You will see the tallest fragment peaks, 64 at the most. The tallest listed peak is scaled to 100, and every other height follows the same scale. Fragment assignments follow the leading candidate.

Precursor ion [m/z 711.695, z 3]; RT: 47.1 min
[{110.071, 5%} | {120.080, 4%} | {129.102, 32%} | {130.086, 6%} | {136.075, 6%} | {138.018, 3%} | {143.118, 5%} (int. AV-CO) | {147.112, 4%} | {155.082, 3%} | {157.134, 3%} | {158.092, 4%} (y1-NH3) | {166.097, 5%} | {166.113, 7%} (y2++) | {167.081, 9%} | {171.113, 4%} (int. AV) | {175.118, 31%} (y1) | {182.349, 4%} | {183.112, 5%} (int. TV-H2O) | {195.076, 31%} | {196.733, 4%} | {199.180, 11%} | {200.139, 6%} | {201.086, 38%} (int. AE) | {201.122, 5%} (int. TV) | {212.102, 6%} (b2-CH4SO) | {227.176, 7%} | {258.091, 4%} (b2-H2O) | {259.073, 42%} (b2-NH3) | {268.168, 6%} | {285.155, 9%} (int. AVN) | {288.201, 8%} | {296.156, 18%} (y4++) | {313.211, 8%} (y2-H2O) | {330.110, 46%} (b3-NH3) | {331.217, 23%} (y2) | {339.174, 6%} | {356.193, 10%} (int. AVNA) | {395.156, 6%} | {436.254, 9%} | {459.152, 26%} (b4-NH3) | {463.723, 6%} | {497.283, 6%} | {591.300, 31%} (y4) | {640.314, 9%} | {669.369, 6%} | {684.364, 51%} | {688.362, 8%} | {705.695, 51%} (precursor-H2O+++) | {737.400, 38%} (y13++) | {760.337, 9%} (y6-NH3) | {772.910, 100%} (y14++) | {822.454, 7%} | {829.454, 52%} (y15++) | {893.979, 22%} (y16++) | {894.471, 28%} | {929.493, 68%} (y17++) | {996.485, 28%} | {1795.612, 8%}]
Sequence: QM(ox)AEIAVNAVLTVADMERR (fairly high, 90%)
PTMs: oxidation on M2
Elemental formula: C88H153N27O30S2
Calculated mass: 2132.0718 Da
Cleavages seen: 8 of 18
Species: Homo sapiens
Observed mass: 2132.063 Da

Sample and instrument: Sample organism: Homo sapiens. Protein digestion was performed with trypsin. Fragmented using HCD.